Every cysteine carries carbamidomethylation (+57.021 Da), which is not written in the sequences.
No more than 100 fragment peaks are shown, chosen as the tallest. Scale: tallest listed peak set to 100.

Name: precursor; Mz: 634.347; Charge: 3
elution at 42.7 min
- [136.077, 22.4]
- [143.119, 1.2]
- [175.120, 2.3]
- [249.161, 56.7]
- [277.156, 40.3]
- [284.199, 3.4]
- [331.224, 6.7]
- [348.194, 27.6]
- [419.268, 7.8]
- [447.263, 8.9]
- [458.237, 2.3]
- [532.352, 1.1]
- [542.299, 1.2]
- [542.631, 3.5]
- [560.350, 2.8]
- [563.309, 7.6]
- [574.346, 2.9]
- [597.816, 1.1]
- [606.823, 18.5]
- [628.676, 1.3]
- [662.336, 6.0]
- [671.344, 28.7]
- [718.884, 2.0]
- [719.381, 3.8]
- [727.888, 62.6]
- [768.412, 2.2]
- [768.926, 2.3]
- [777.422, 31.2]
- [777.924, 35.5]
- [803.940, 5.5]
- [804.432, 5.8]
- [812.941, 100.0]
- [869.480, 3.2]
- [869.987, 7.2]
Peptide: YLAVLESPIPEDKDRR
Confidence: high, 99%
Next best: none found
Explained intensity: 97%
Bond coverage: 11 of 15
Protein's organism: Homo sapiens
Measured neutral mass: 1900.019 Da
What each peak is: {"imm Y": 136.077, "y1": 175.120, "a2": 249.161, "b2": 277.156, "LAV internal": 284.199, "y2": 331.224, "b3": 348.194, "a4": 419.268, "b4": 447.263, "y7++": 458.237, "a5": 532.352, "y14+++": 542.299, "b5": 560.350, "y9++": 563.309, "y4": 574.346, "y10-H2O++": 597.816, "y10++": 606.823, "prec-NH3+++": 628.676, "y11-H2O++": 662.336, "y11++": 671.344, "y12-H2O++": 718.884, "y12++": 727.888, "y13-H2O++": 768.412, "y13++": 777.422, "y13++ isotope": 777.924, "y14-H2O++": 803.940, "y14-NH3++": 804.432, "y14++": 812.941, "y15++": 869.480}

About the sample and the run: This one is from Homo sapiens. Peptides were generated by digestion with trypsin. The data were collected using HCD fragmentation.